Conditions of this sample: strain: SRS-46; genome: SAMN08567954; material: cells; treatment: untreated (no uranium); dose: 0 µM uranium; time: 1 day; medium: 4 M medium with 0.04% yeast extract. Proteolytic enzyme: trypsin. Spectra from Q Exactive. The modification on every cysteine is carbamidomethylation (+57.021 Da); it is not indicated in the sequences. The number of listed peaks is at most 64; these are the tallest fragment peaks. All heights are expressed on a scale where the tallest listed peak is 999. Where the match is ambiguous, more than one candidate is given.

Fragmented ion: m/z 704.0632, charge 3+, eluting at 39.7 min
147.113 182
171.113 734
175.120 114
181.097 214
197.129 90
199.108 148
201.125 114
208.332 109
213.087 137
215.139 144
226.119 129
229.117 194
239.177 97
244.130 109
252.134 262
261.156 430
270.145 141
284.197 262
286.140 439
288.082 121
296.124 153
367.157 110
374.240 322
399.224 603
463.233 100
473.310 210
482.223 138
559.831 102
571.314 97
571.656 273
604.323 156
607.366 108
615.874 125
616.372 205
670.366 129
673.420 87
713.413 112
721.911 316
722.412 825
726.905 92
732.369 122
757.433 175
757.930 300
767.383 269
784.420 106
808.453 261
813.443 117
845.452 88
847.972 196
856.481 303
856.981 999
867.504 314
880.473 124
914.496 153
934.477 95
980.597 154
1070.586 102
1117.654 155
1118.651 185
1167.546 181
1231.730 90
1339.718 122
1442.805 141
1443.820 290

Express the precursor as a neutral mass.
Applying (m/z − 1.00728) × 3 yields 2109.168 Da.

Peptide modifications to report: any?
The answer is no.

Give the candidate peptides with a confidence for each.
#1 LGLDPTAPDIHIGHTVVLNK: confident

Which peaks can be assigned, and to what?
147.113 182 y(1)
171.113 734 b(2)
175.120 114 unknown
181.097 214 unknown
197.129 90 unknown
199.108 148 unknown
201.125 114 unknown
208.332 109 unknown
213.087 137 unknown
215.139 144 unknown
226.119 129 unknown
229.117 194 unknown
239.177 97 unknown
244.130 109 y(2)-NH3
252.134 262 internal PTA-H2O
261.156 430 y(2)
270.145 141 internal PTA
284.197 262 b(3)
286.140 439 internal GLD
288.082 121 unknown
296.124 153 unknown
367.157 110 unknown
374.240 322 y(3)
399.224 603 b(4)
463.233 100 internal PDIH
473.310 210 y(4)
482.223 138 internal PTAPD
559.831 102 unknown
571.314 97 unknown
571.656 273 unknown
604.323 156 unknown
607.366 108 y(11)-NH3^2+
615.874 125 y(11)^2+
616.372 205 unknown
670.366 129 unknown
673.420 87 y(6)
713.413 112 unknown
721.911 316 y(13)^2+
722.412 825 unknown
726.905 92 unknown
732.369 122 unknown
757.433 175 y(14)^2+
757.930 300 y(14)^2+ isotope
767.383 269 unknown
784.420 106 unknown
808.453 261 unknown
813.443 117 unknown
845.452 88 unknown
847.972 196 y(16)-NH3^2+
856.481 303 y(16)^2+
856.981 999 unknown
867.504 314 y(8)
880.473 124 unknown
914.496 153 unknown
934.477 95 unknown
980.597 154 y(9)
1070.586 102 unknown
1117.654 155 y(10)
1118.651 185 y(10) isotope
1167.546 181 unknown
1231.730 90 unknown
1339.718 122 unknown
1442.805 141 y(13)
1443.820 290 unknown

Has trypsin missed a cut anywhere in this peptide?
Missed cleavages: none.

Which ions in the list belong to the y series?
y1, y2, y3, y4, y6, y8, y9, y10, y11, y13, y14 and y16.